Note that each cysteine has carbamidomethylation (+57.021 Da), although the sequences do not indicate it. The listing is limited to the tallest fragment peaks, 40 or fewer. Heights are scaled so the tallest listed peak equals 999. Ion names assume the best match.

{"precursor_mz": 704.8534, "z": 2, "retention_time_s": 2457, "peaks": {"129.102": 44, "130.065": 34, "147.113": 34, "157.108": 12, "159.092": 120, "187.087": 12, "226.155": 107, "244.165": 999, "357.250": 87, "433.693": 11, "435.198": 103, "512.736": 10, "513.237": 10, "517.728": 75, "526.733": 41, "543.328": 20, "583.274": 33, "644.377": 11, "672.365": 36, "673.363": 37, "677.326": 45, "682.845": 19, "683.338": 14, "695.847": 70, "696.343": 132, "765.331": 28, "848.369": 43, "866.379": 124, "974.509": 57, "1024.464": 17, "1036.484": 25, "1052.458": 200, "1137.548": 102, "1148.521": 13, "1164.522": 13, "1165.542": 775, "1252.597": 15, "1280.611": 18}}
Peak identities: y1 147.113, y2 244.165, y3 357.250, y4 543.328, y5 644.377, y8 974.509, y10 1252.597, b3 435.198, b6 765.331, b7 866.379, b7++ 433.693, b8 1052.458, b8++ 526.733, b9 1165.542, b9++ 583.274, y1-H2O 129.102, y2-H2O 226.155, b7-H2O 848.369, b8-H2O++ 517.728, b9-NH3 1148.521, a8 1024.464, a9 1137.548, prec-H2O++ 695.847, prec-NH3++ 696.343, imm W 159.092
ID: RYDGSWTWLPK, 99%
Chemical formula: C67H93N17O17
Monoisotopic mass: 1407.6935 Da
Precursor error: -0.9 ppm
Bonds covered: 7 of 10
Order not fixed by the main ion series: Y2-D3, G4-W6

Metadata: The sample: run type: standard. The method of fragmentation was HCD. These are synthetic peptides, not a digest.